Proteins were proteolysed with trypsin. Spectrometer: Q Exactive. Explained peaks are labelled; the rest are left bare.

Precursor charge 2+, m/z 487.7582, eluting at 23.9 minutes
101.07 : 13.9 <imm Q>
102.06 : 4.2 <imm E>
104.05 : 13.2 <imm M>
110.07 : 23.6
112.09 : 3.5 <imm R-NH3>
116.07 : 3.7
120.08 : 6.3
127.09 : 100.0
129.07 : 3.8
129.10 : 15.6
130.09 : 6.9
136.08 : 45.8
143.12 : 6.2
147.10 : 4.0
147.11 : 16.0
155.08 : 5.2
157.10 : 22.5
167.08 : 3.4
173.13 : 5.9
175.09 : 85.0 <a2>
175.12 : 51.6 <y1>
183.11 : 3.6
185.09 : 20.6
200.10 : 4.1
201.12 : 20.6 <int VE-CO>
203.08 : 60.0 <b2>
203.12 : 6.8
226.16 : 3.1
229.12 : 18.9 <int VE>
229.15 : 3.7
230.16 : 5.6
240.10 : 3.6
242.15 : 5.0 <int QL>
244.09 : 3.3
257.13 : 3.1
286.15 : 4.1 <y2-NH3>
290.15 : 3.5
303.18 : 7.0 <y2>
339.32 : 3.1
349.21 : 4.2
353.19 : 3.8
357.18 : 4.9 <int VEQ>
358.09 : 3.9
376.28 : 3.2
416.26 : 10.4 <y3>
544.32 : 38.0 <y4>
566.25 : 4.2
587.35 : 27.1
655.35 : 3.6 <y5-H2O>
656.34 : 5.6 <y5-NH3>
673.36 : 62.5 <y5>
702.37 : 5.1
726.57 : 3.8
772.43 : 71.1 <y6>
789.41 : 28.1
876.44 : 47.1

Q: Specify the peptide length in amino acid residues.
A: 8 residues long.

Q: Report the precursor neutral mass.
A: 973.502 Da, calculated as (m/z − 1.00728) × 2.

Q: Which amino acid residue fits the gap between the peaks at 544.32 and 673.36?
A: Observed difference: 129.04. Matching residue: glutamate (E). Residue mass: 129.04.

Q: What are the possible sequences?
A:
1. AMVEQLQR, firm, 99%

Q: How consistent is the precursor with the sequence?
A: theoretical_mz=487.7580; error=+0.4 ppm.

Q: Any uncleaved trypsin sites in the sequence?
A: It has none.